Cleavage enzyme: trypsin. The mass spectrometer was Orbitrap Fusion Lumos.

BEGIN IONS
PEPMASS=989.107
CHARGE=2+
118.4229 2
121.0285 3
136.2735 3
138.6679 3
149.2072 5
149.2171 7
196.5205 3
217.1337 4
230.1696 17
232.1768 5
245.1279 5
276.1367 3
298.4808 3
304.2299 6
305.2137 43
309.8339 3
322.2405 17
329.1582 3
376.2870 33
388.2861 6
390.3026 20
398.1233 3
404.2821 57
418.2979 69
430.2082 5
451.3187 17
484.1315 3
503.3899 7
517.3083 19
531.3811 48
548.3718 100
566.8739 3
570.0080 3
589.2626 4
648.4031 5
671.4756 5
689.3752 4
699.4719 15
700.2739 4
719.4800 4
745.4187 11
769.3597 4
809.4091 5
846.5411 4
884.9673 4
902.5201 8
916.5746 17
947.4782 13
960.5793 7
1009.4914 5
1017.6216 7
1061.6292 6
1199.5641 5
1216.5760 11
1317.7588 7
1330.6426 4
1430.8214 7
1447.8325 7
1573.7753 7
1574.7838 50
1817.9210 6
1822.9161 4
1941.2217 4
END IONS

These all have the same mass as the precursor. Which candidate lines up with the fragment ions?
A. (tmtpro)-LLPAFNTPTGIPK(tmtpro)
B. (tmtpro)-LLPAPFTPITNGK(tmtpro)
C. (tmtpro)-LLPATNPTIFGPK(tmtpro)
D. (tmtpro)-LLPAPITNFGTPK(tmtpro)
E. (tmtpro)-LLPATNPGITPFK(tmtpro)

A.

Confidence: near certain
Identified fragments:
  305.2137 intact tag
  390.3026 a1
  418.2979 b1
  430.2082 int PAFN
  451.3187 y1
  503.3899 a2
  531.3811 b2
  548.3718 y2
  671.4756 a4
  699.4719 b4
  846.5411 b5
  916.5746 y6
  960.5793 b6
  1017.6216 y7
  1061.6292 b7